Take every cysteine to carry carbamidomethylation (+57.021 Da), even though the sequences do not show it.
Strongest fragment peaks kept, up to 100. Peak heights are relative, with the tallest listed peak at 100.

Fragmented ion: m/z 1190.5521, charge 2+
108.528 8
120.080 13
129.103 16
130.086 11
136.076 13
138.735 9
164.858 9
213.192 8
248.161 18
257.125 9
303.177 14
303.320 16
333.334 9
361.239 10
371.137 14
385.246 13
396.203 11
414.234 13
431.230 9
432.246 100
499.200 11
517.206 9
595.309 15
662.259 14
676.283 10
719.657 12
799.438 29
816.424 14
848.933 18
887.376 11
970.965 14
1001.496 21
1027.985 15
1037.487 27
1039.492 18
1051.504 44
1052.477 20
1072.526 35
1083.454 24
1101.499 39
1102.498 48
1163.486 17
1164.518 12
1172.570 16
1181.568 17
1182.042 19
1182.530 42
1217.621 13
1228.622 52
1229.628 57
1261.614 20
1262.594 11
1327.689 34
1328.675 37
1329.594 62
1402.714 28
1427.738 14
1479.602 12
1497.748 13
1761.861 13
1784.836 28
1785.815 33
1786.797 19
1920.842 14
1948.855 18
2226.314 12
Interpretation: [Gln->pyro-Glu]-QVDDEDRLEVFPANSSYPSTK
P(correct): 90%
Next best: none found
Elemental formula: C103H154N26O39
Theoretical neutral mass: 2379.0866 Da
Error: +1.3 ppm
Explained intensity: 31%
Assignments: 432.25 is y4+ | 1329.59 is b11+ | 1051.50 is y10+ | 1182.53 is b10+ | 1083.45 is b9+ | 1182.04 is parent-NH3++ | 248.16 is y2+ | 1948.86 is b17+ | 129.10 is y1-H2O+ | 1027.99 is y18++ | 595.31 is y5+ | 120.08 is imm. F | 414.23 is y4-H2O+ | 136.08 is imm. Y | 1164.52 is b10-H2O+ | 130.09 is y1-NH3+

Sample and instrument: Protein cleavage by trypsin. Frag. method: HCD.